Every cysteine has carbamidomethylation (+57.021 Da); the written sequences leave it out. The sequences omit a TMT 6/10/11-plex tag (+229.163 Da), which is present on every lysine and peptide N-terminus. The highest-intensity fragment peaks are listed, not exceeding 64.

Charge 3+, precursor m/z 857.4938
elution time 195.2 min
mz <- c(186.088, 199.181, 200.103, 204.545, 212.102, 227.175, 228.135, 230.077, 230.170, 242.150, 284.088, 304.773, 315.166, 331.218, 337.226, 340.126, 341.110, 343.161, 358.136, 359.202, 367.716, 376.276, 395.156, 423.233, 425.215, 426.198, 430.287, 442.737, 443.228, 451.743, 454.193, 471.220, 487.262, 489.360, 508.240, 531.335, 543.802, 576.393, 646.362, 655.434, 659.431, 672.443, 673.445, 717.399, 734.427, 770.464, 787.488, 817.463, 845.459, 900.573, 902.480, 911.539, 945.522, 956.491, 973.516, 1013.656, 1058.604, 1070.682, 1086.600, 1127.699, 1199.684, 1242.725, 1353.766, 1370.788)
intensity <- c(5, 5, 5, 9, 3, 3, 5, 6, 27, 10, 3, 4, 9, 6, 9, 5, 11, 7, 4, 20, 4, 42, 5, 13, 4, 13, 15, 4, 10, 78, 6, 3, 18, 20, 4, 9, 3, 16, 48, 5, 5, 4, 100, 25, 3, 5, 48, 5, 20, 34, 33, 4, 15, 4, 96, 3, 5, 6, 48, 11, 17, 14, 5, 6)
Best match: TVTTPQGATIQN[Deamidated]GGIINPSLK picked at isotope +1 (strong, 90%)
Mods: deamidation on N12 | Elemental formula: C107[13C]8H195N27[15N]2O36 | Theoretical neutral mass: 2568.4529 Da | Share of listed intensity explained: 50% | Cleavages seen: 15 of 20 | Protein: Ependymin-related protein 4.10 (A0A411F674) | Protein positions: 168-188 | Order not shown by the fragments: T4-T9
Matched peaks:
m/z 376.276: y1+
m/z 489.360: y2+
m/z 576.393: y3+
m/z 673.445: y4+
m/z 337.226: y4++
m/z 787.488: y5+
m/z 900.573: y6+
m/z 1013.656: y7+
m/z 1070.682: y8+
m/z 1127.699: y9+
m/z 1242.725: y10+
m/z 1370.788: y11+
m/z 331.218: b1+
m/z 430.287: b2+
m/z 531.335: b3+
m/z 1086.600: b9+
m/z 1199.684: b10+
m/z 655.434: y4-H2O+
m/z 770.464: y5-NH3+
m/z 1353.766: y11-NH3+
m/z 1058.604: a9+
m/z 186.088: int. QG
m/z 199.181: int. II-CO
m/z 212.102: int. NP
m/z 227.175: int. II
m/z 228.135: int. IN
m/z 230.077: int. N[Deamidated]GG
m/z 242.150: int. IQ
m/z 343.161: int. N[Deamidated]GGI
m/z 358.136: int. QN[Deamidated]GG
m/z 230.170: tag ion

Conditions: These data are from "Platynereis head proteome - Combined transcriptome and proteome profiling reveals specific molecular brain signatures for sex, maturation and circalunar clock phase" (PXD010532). The sample was obtained from Platynereis dumerilii. Recorded for this sample: material: head; time: immature; mixed in run: new moon and free-running full moon, immature heads. Protein cleavage by trypsin. Mass spectrometer: Q Exactive. Fragmentation method: HCD.